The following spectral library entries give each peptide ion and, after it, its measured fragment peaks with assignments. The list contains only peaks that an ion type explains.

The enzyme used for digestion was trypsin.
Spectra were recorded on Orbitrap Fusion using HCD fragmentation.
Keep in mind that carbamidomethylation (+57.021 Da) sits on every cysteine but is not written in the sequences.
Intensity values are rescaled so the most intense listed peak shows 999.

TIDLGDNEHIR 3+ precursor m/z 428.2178
	175.12 ... 423 "y1"
	187.14 ... 999 "a2"
	197.13 ... 143 "b2-H2O"
	215.14 ... 250 "b2"
	288.20 ... 122 "y2"
	334.68 ... 84 "y5(2+)"
	392.19 ... 87 "y6(2+)"
	420.70 ... 102 "y7(2+)"
	425.26 ... 86 "y3"
	668.34 ... 146 "y5"
	840.40 ... 387 "y7"
Conf.: 99%

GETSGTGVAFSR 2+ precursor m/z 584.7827
	159.08 ... 440 "a2"
	175.12 ... 388 "y1"
	187.07 ... 660 "b2"
	262.15 ... 235 "y2"
	270.11 ... 177 "b3-H2O"
	288.12 ... 177 "b3"
	357.14 ... 138 "b4-H2O"
	409.22 ... 178 "y3"
	480.26 ... 664 "y4"
	482.75 ... 240 "y10-H2O(2+)"
	575.77 ... 177 "parent-H2O(2+)"
	579.33 ... 200 "y5"
	636.35 ... 731 "y6"
	737.39 ... 516 "y7"
	794.42 ... 999 "y8"
	863.44 ... 170 "y9-H2O"
	881.45 ... 792 "y9"
	982.49 ... 443 "y10"
Conf.: 99%